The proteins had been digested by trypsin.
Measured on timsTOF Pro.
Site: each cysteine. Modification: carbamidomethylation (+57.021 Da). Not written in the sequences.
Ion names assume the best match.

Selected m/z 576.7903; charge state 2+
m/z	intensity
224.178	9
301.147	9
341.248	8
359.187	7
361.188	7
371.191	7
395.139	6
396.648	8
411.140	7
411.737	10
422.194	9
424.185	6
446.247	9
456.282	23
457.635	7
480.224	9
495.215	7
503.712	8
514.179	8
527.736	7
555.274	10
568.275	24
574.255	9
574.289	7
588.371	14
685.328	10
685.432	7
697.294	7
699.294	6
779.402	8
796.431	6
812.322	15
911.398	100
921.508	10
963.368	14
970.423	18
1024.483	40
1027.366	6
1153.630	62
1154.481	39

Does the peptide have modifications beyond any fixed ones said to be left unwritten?
None to report.

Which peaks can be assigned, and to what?
697.294	y5
812.322	y6
911.398	y7
1024.483	y8
341.248	b3
456.282	b4
224.178	b2-H2O
495.215	b8-NH3++
568.275	parent-NH3++

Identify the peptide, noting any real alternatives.
1. KIVDFCQDK (0.99)

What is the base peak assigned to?
The peak at m/z 911.398 belongs to y7, i.e. the last 7 residues (VDFCQDK), charge 1+.